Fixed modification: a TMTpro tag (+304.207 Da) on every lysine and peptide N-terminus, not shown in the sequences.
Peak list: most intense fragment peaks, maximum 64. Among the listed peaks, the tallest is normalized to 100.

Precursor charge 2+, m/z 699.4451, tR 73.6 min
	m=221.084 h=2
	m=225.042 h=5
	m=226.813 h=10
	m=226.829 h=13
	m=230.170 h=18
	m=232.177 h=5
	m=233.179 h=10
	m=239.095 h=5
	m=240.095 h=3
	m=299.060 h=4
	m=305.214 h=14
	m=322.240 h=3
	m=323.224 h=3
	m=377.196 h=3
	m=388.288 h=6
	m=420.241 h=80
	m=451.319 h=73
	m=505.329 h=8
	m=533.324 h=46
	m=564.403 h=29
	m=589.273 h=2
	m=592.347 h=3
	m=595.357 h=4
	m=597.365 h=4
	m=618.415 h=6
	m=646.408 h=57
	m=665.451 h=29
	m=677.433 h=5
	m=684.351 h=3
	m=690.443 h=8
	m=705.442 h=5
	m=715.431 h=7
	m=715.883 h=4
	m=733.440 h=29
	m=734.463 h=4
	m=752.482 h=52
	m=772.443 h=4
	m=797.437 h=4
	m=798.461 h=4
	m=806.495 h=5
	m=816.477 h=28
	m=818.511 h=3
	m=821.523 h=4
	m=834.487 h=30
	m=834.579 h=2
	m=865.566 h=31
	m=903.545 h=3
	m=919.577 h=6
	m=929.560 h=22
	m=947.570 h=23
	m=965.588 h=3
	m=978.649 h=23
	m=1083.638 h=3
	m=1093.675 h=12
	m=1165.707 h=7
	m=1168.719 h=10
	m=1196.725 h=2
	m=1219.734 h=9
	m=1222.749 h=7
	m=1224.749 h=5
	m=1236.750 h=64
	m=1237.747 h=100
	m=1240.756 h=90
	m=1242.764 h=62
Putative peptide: DILSTIK
Certainty: 95%
Theoretical neutral mass: 1396.8787 Da | Explained intensity: 54% | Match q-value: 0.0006 | Source protein: DNA-directed RNA polymerase subunit beta (rpoB, Q6MJ09) | Protein positions: 447-453 | Taxon: Bdellovibrio bacteriovorus | Precursor neutral mass: 1396.876 Da
Peak assignments:
* 420.24 = b_1
* 451.32 = y_1
* 646.41 = b_3
* 752.48 = y_4
* 533.32 = b_2
* 865.57 = y_5
* 834.49 = b_5
* 665.45 = y_3
* 564.40 = y_2
* 733.44 = b_4
* 816.48 = b_5-H2O
* 978.65 = y_6
* 947.57 = b_6
* 929.56 = b_6-H2O
* 305.21 = cleaved tag
* 505.33 = a_2
* 690.44 = p-H2O^2+
* 715.43 = b_4-H2O
* 618.42 = a_3
* 919.58 = a_6
* 705.44 = a_4
* 806.50 = a_5

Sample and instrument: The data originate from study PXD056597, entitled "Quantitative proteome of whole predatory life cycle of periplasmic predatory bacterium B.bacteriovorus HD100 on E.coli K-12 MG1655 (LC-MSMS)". The analysed material came from Bdellovibrio bacteriovorus HD100. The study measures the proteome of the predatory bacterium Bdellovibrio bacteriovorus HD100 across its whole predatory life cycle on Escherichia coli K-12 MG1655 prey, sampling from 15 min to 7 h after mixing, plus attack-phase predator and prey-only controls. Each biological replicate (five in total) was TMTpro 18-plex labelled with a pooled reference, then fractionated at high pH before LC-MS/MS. Recorded for this sample: strain: HD100 and K-12 MG1655; material: cell pellet; genotype: wild type; medium: Ca/HEPES buffer. Enzymatic digestion was performed using trypsin. Instrument of acquisition: Orbitrap Fusion Lumos.